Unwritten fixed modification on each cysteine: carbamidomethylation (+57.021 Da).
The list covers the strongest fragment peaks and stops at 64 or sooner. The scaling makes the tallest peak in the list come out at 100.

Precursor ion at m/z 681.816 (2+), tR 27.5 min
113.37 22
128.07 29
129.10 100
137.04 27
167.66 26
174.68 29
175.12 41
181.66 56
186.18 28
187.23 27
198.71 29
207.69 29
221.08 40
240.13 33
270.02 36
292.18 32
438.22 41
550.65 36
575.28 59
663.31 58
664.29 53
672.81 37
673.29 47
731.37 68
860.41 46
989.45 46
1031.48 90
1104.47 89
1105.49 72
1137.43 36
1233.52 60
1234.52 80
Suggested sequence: KEDEEGVAEAER with an M+1 precursor - good
PTMs: none
Elemental formula: C54H88N16O25
Calculated monoisotopic mass: 1360.6107 Da
Share of listed intensity explained: 35%
Order not fixed by the main ion series: G6-V7, A8-E11
Peak identities:
175.12,y1
575.28,y5
731.37,y7
860.41,y8
989.45,y9
1104.47,y10
1233.52,y11
240.13,b2-H2O
1234.52,y11 isotope

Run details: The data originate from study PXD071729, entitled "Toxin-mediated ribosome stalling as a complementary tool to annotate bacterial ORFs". The sample is from Mycobacterium tuberculosis H37Rv. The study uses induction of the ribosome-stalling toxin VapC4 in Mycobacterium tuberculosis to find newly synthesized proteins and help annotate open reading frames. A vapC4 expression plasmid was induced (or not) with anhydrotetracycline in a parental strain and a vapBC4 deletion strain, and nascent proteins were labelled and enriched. Proteolysis was carried out with trypsin. Run on Orbitrap Eclipse.